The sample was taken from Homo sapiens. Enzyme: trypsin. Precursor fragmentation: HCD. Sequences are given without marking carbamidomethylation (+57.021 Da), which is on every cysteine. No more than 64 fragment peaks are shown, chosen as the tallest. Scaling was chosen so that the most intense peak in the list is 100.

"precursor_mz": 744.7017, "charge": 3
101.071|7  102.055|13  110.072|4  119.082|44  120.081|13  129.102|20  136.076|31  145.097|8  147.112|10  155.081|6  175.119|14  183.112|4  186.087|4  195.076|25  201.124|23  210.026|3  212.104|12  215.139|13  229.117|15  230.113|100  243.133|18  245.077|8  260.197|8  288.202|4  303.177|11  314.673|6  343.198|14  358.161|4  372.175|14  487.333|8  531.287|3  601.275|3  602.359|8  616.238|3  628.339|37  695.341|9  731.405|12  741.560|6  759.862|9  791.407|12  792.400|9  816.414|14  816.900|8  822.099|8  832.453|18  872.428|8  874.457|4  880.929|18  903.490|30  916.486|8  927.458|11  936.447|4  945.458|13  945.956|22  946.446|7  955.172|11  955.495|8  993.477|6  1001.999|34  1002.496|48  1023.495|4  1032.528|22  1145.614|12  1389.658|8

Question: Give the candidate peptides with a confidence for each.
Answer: TQLEELEDELQ(deam)ATEDAKLR 99%

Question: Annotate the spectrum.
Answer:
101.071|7[imm Q]  102.055|13[imm E]  110.072|4[?]  119.082|44[?]  120.081|13[?]  129.102|20[?]  136.076|31[?]  145.097|8[?]  147.112|10[?]  155.081|6[?]  175.119|14[y1]  183.112|4[?]  186.087|4[?]  195.076|25[?]  201.124|23[?]  210.026|3[?]  212.104|12[b2-H2O]  215.139|13[int LE-CO]  229.117|15[?]  230.113|100[b2]  243.133|18[int LE]  245.077|8[int ED]  260.197|8[?]  288.202|4[y2]  303.177|11[?]  314.673|6[?]  343.198|14[b3]  358.161|4[int LED]  372.175|14[int LEE]  487.333|8[y4]  531.287|3[?]  601.275|3[b5]  602.359|8[y5]  616.238|3[?]  628.339|37[?]  695.341|9[y12(2+)]  731.405|12[y6]  741.560|6[?]  759.862|9[y13(2+)]  791.407|12[?]  792.400|9[?]  816.414|14[y14(2+)]  816.900|8[?]  822.099|8[?]  832.453|18[y7]  872.428|8[y15-NH3(2+)]  874.457|4[?]  880.929|18[y15(2+)]  903.490|30[y8]  916.486|8[?]  927.458|11[?]  936.447|4[y16-H2O(2+)]  945.458|13[y16(2+)]  945.956|22[y16(2+) iso1]  946.446|7[?]  955.172|11[?]  955.495|8[?]  993.477|6[y17-NH3(2+)]  1001.999|34[y17(2+)]  1002.496|48[y17(2+) iso1]  1023.495|4[?]  1032.528|22[y9]  1145.614|12[y10]  1389.658|8[?]

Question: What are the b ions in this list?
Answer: b2, b3 and b5.

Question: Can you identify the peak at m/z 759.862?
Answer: At m/z 759.862 the ion is y13(2+), which denotes the last 13 residues (EDELQATEDAKLR), charge 2+.